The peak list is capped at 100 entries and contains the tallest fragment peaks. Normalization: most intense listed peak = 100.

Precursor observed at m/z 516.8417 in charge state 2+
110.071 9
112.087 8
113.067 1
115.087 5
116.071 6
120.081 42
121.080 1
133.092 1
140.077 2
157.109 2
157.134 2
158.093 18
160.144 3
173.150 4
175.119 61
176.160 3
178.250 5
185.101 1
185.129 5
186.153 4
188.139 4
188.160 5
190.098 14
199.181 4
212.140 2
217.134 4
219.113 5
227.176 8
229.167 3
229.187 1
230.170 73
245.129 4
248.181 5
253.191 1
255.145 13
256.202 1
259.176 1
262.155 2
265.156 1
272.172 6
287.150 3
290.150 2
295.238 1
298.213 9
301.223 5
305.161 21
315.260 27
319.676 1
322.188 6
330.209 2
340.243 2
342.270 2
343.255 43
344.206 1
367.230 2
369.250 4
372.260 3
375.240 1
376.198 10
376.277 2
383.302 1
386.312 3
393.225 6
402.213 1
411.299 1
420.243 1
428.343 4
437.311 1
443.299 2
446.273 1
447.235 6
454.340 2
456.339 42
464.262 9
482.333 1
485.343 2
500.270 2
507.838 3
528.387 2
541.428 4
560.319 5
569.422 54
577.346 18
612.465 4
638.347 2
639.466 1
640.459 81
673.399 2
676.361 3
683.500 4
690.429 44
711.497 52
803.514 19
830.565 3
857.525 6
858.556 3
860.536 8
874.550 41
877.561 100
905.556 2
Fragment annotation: 112.087 imm. R-NH3, 120.081 imm. F, 157.109 y1-H2O, 157.134 LA-CO internal, 158.093 y1-NH3, 175.119 y1, 185.129 LA internal, 199.181 IL-CO internal, 219.113 AF internal, 227.176 IL internal, 230.170 intact tag, 290.150 AAF internal, 298.213 ILA internal, 305.161 y2-NH3, 315.260 a1, 322.188 y2, 343.255 b1, 369.250 ILAA internal, 376.198 y3-NH3, 393.225 y3, 428.343 a2, 447.235 y4-NH3, 456.339 b2, 464.262 y4, 507.838 precursor-H2O²⁺, 541.428 a3, 560.319 y5-NH3, 569.422 b3, 577.346 y5, 612.465 a4, 640.459 b4, 673.399 y6-NH3, 683.500 a5, 690.429 y6, 711.497 b5
Peptide: [TMT6plex]-IILAAFR (0.99)
Molecular formula: C47[13C]4H86N11[15N]O10 | Precursor mass error: -0.6 ppm | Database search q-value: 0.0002 | From protein: V-type proton ATPase subunit H (ATP6V1H, Q9UI12) | Protein positions: 284-290 | Organism: Homo sapiens | Order not shown by the fragments: none

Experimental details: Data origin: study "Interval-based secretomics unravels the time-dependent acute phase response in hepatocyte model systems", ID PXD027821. The biological source of the sample is Homo sapiens. Sample conditions: material: secretome (cell culture supernatant). The proteins had been digested by trypsin. Data acquired on Q Exactive.